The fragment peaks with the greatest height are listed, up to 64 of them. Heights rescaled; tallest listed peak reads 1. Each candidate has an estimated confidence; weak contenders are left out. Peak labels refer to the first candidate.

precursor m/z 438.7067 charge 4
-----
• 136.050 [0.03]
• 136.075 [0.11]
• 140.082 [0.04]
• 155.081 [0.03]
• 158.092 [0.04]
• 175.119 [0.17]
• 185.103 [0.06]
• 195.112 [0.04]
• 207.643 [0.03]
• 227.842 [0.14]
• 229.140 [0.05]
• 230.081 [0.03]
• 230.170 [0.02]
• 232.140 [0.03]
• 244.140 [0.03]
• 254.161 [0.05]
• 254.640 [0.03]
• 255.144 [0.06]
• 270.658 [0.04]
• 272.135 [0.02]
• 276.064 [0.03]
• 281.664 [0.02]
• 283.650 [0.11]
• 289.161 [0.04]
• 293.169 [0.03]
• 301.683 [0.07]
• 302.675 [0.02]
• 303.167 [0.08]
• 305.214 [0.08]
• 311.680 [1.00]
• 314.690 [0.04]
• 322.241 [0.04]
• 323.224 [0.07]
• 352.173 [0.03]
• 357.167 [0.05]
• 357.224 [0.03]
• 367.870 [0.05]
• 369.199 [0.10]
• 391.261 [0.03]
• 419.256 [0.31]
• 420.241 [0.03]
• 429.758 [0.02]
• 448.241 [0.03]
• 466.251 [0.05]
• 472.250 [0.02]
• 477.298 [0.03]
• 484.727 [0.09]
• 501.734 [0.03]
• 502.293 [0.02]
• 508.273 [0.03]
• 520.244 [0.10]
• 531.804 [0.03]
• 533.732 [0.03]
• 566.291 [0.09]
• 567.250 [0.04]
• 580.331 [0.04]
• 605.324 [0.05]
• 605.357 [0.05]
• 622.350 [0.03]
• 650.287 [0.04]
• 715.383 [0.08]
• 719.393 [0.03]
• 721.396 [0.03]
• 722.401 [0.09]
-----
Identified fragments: {"y5²⁺": 311.680, "b1": 419.256, "y1": 175.119, "y3": 369.199, "y9²⁺": 520.244, "b2": 566.291, "y8²⁺": 484.727, "intact tag": 305.214, "y5-NH3²⁺": 303.167, "y3²⁺": 185.103, "y5-NH3": 605.324, "internal PR": 254.161, "y1-NH3": 158.092, "y4-NH3": 508.273, "y4-NH3²⁺": 254.640, "internal PRHG": 448.241, "internal C(+57.02)D": 276.064, "y2": 232.140, "y3-NH3": 352.173, "y5": 622.350, "a1": 391.261, "b2-CH4SO": 502.293}
Leading candidate: (+304.21)-NM(+15.99)M(+15.99)AAC(+57.02)DPRHGR - firm
Formula: C62[13C]7H115N23[15N]2O22S3 | Calculated mass: 1750.7986 Da | Mass error: -0.5 ppm | Matched intensity: 57% | Bonds covered: 8 of 11 | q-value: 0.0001 | Observed mass: 1750.798 Da

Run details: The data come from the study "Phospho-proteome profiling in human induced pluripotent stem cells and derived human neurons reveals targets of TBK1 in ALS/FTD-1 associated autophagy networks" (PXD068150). This sample is of Homo sapiens origin. Experimental condition: method: TMTpro 18-plex, Orbitrap HCD MS2. Digest: trypsin. The technique used to fragment the peptides was HCD.